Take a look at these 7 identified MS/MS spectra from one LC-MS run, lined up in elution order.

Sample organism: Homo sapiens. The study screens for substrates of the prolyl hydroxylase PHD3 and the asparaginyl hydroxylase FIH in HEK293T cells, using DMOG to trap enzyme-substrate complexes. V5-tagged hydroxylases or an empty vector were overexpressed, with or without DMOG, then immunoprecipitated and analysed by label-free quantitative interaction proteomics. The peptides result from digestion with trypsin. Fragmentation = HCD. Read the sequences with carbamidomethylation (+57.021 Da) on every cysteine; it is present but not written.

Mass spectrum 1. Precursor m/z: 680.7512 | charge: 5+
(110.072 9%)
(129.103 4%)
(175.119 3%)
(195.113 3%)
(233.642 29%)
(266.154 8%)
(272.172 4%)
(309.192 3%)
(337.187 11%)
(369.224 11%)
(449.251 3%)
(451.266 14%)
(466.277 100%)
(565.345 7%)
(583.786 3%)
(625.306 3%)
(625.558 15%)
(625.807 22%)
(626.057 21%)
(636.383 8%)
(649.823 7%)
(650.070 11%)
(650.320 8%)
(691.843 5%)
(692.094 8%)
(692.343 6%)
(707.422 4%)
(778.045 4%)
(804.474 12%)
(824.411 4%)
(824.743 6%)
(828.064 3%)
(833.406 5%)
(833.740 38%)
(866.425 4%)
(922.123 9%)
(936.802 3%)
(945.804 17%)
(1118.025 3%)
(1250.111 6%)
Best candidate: HKLVCQGSEGALGHGVGPHQHSGPAPPAAVPPPR [0.90]
Formula: C148H231N49O42S; Cleavages seen: 9 of 33
What each peak is:
imm(H)	110.072
y1	175.119
internal PP	195.113
y4^2	233.642
y2	272.172
internal APPA	337.187
y3	369.224
y4-17	449.251
y9^2	451.266
y4	466.277
y5	565.345
y6	636.383
y7	707.422
y8	804.474
b25^3	833.740
b28^3	922.123
b29^3	945.804
b25^2	1250.111

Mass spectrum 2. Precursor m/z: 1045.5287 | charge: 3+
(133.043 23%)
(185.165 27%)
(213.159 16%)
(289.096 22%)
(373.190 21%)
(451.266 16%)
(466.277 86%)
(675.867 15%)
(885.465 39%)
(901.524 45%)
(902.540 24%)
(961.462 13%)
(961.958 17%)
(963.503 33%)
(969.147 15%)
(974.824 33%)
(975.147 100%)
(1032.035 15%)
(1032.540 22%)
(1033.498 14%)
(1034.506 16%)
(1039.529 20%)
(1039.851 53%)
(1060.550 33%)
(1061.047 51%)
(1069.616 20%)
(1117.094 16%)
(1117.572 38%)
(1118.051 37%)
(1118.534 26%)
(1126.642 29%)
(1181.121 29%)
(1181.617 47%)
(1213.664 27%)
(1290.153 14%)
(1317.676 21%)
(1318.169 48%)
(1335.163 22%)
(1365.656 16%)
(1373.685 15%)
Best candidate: LVCQGSEGALGHGVGPHQHSGPAPPAAVPPPR [0.90]
Formula: C136H212N44O40S; Cleavages seen: 15 of 31
What each peak is:
imm(C(cam))	133.043
a2	185.165
b2	213.159
internal CQ	289.096
b3	373.190
y9^2	451.266
y4	466.277
y14^2	675.867
y18^2	885.465
y9	901.524
b19^2	961.462
b19^2 13C	961.958
y20^2	963.503
y21^2	1032.035
y21^2 13C	1032.540
b21^2	1033.498
precursor-18^3	1039.529
precursor-17^3	1039.851
y22^2	1060.550
y22^2 13C	1061.047
y11	1069.616
y23^2	1117.094
y12	1126.642
y25^2	1181.121
y25^2 13C	1181.617
y13	1213.664
y28^2	1317.676
y28^2 13C	1318.169
b28^2	1335.163
b14	1365.656

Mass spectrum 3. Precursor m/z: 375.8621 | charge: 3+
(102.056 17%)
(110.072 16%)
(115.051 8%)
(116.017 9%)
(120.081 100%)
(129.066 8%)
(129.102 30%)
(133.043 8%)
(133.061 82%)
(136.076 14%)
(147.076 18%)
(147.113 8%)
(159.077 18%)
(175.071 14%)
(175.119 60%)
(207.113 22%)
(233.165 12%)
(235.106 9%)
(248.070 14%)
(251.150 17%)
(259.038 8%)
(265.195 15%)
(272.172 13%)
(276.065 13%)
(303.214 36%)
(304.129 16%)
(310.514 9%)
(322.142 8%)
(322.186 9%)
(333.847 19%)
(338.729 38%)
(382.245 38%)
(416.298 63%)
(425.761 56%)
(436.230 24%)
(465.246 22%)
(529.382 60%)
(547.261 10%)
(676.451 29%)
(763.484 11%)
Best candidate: N[+0.9840]CSSFLIKR [0.99]
Formula: C48H80N14O15S; Cleavages seen: 7 of 8
What each peak is:
imm(F)	120.081
imm(C(cam))	133.043
internal SS-28	147.076
internal SS	175.071
y1	175.119
internal SF-28	207.113
internal SF	235.106
a2	248.070
b2-17	259.038
y4^2	265.195
b2	276.065
y2	303.214
internal SSF-18	304.129
internal SSF	322.142
y5^2	338.729
y6^2	382.245
y3	416.298
y7^2	425.761
y4	529.382
y5	676.451
y6	763.484

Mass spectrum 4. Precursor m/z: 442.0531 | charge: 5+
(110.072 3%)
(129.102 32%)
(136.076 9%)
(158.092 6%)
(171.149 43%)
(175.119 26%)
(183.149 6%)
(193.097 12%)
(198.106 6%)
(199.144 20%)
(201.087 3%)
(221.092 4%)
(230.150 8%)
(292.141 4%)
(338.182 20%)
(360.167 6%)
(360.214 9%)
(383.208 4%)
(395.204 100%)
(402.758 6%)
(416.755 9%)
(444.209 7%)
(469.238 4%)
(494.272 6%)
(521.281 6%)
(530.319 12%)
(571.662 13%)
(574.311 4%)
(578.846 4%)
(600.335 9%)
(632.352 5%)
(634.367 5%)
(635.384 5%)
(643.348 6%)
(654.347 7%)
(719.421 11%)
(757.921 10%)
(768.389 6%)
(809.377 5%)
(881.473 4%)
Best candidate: VVTKPGHIINPIKAEDVGYR [0.99]
Formula: C100H164N28O28; Cleavages seen: 11 of 19
What each peak is:
imm(H)	110.072
imm(Y)	136.076
y1-17	158.092
a2	171.149
y1	175.119
internal GY-28	193.097
y3^2	198.106
b2	199.144
internal AE	201.087
internal GY	221.092
internal TK	230.150
internal PGH	292.141
y2	338.182
b7^2	360.214
y10^3	383.208
y3	395.204
b8^2	416.755
internal KAED	444.209
y8^2	469.238
y4	494.272
b10^2	530.319
b16^3	571.662
y10^2	574.311
b11^2	578.846
internal PGHIIN	632.352
b12^2	635.384
internal PIKAED	654.347
b7	719.421
y7	809.377
y16-17^2	881.473

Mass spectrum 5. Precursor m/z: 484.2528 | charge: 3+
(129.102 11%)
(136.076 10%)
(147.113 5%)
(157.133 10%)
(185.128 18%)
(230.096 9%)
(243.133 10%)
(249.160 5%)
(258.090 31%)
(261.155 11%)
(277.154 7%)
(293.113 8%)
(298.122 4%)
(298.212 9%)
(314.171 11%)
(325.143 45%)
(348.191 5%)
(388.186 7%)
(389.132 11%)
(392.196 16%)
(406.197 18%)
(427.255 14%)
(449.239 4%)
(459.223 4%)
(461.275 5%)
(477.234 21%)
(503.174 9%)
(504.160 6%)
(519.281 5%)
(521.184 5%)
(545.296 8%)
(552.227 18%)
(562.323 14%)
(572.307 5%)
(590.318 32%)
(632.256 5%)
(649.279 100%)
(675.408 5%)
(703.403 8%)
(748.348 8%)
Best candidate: LALEYIVPCMNK [0.99]
Formula: C65H107N15O18S2; Cleavages seen: 10 of 11
What each peak is:
y1-18	129.102
imm(Y)	136.076
y1	147.113
a2	157.133
b2	185.128
internal PC-28	230.096
internal LE	243.133
internal YI-28	249.160
internal PC	258.090
y2	261.155
internal YI	277.154
internal EY	293.113
b3	298.212
internal ALE	314.171
y5^2	325.143
internal LEY-18	388.186
internal PCM	389.132
y3	392.196
internal LEY	406.197
b4	427.255
internal ALEY	477.234
internal PCMN	503.174
internal LEYI	519.281
y4	552.227
a5	562.323
b5-18	572.307
b5	590.318
y5-17	632.256
y5	649.279
a6	675.408
b6	703.403
y6	748.348

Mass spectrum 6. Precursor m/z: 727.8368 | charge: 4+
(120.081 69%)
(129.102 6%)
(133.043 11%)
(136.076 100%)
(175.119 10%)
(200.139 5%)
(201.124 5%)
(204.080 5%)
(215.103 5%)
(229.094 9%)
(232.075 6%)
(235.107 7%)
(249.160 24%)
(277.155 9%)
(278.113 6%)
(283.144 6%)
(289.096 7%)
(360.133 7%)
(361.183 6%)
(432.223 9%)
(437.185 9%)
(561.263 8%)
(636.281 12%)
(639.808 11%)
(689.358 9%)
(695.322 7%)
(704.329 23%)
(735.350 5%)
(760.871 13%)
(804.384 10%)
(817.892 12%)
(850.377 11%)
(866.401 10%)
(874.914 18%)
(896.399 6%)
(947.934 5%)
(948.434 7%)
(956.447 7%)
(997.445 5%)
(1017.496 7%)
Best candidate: YLCAGAVDFYNNLENFNVDKEAGER [0.99]
Formula: C127H186N34O43S; Cleavages seen: 18 of 24
What each peak is:
imm(F)	120.081
imm(C(cam))	133.043
imm(Y)	136.076
y1	175.119
internal CA-28	204.080
internal VD	215.103
internal NN	229.094
internal CA	232.075
a2	249.160
b2	277.155
internal YN	278.113
internal CAG	289.096
internal CAGA	360.133
y3	361.183
y4	432.223
b3	437.185
y5	561.263
b6	636.281
y11^2	639.808
y6	689.358
y12-18^2	695.322
y12^2	704.329
b7	735.350
y13^2	760.871
y7	804.384
y14^2	817.892
b8	850.377
y15-17^2	866.401
y15^2	874.914
y16-17^2	947.934
y16-17^2 13C	948.434
y16^2	956.447
b9	997.445
y9	1017.496

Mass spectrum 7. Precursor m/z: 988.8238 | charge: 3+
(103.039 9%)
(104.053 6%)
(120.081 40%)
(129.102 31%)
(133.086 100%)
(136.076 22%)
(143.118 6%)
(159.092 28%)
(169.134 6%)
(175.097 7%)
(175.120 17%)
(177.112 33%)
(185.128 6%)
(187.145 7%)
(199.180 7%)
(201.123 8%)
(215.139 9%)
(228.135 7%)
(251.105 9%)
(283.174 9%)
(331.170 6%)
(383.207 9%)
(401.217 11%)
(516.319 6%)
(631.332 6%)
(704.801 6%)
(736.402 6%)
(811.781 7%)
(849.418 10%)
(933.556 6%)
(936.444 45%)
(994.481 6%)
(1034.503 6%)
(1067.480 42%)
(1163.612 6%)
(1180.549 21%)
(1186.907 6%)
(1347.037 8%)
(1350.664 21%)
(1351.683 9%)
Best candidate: ITWIEGKEPGCETIGLLMSSMDDLIR [0.90]
Formula: C128H210N32O42S3; Cleavages seen: 10 of 25
What each peak is:
imm(M)	104.053
imm(W)	159.092
y1	175.120
a2	187.145
b2	215.139
b3-18	383.207
b3	401.217
y4	516.319
y5	631.332
y7	849.418
y8	936.444
y9	1067.480
y10	1180.549
y12	1350.664